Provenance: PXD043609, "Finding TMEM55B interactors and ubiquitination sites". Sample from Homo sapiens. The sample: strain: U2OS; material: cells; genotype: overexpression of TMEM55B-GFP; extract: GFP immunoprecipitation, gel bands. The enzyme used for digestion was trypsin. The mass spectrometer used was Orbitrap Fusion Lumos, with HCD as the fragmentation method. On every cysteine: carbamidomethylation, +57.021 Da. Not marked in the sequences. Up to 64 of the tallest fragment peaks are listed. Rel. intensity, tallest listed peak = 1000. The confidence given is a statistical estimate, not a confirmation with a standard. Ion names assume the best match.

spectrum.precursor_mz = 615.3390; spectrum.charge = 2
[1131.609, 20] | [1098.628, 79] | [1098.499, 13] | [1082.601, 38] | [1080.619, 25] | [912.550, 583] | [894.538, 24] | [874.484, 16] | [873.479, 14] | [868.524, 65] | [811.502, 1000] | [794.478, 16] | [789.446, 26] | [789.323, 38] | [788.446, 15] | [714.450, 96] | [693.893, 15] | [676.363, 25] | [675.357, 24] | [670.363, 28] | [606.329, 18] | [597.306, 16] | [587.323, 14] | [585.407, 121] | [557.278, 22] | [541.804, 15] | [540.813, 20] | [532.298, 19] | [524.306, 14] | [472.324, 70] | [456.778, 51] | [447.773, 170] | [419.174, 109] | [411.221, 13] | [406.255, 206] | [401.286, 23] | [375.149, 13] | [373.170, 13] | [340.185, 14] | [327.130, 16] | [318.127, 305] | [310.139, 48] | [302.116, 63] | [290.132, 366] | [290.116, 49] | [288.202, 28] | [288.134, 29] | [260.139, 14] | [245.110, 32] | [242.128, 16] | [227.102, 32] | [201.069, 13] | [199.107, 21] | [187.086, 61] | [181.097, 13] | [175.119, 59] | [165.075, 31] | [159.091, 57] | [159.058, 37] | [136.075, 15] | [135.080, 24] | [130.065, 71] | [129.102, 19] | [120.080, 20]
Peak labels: 175.119 is y1 +R; 288.202 is y2 +L; 401.286 is y3 +I; 472.324 is y4 +A; 585.407 is y5 +L; 714.450 is y6 +E; 811.502 is y7 +P; 406.255 is y7^2; 912.550 is y8 +T; 456.778 is y8^2; 1098.628 is y9 +W; 318.127 is b2 +MW; 419.174 is b3 +T; 794.478 is y7-NH3; 894.538 is y8-H2O; 447.773 is y8-H2O^2; 1080.619 is y9-H2O; 540.813 is y9-H2O^2; 290.132 is a2; 606.329 is precursor-H2O^2; 181.097 is int TP-H2O; 199.107 is int TP; 227.102 is int PE; 260.139 is int WT-CO; 288.134 is int WT; 340.185 is int PEL; 411.221 is int PELA; 524.306 is int PELAI; 159.091 is immonium W
Candidate: MWTPELAILR 99%
Elemental formula: C57H92N14O14S; Monoisotopic mass: 1228.6638 Da; Backbone bonds with an ion: 9 of 9; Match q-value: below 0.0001; Taxon: Homo sapiens; Observed mass: 1228.663 Da; Residues whose order the peaks leave open: none